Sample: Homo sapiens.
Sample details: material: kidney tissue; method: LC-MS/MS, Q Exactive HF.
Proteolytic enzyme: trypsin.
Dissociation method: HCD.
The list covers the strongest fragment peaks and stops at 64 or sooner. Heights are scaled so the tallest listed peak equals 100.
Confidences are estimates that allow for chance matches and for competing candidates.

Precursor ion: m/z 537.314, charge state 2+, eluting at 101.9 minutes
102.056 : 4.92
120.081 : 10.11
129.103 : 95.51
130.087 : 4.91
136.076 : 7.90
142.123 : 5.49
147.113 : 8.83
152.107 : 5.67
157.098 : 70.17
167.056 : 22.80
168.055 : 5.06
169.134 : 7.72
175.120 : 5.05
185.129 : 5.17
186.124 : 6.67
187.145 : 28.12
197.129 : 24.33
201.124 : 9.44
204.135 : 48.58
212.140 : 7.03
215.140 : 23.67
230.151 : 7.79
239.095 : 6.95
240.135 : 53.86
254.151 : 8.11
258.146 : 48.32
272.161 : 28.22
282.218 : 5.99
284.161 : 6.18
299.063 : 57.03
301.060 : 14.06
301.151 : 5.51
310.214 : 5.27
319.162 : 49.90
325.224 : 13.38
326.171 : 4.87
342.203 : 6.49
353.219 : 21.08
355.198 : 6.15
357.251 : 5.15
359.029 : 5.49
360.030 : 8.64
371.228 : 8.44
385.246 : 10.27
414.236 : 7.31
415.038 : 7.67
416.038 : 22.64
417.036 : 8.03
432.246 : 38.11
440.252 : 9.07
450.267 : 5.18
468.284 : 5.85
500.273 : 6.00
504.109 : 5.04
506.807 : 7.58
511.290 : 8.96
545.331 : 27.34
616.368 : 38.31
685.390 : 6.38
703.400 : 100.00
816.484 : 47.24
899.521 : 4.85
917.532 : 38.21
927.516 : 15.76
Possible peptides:
  (+43.01)-LTLSALLDGK	0.65
  (+43.01)-LTLSALIDGK	0.35
I/L variants: identical fragment masses.
Matched peaks for the first candidate:
129.103,a1
130.087,y1-NH3
147.113,y1
157.098,b1
185.129,internal-AL
186.124,y2-H2O
187.145,internal-TL-CO
197.129,internal-TL-H2O
201.124,internal-LS
204.135,y2
215.140,internal-TL
230.151,a2
240.135,b2-H2O
254.151,internal-LSA-H2O
258.146,b2
272.161,internal-LSA
301.151,y3-H2O
319.162,y3
342.203,internal-LLD
353.219,b3-H2O
371.228,b3
385.246,internal-LSAL
414.236,y4-H2O
432.246,y4
440.252,b4-H2O
450.267,y9-H2O++
511.290,b5-H2O
545.331,y5
616.368,y6
685.390,y7-H2O
703.400,y7
816.484,y8
899.521,y9-H2O
917.532,y9
927.516,b9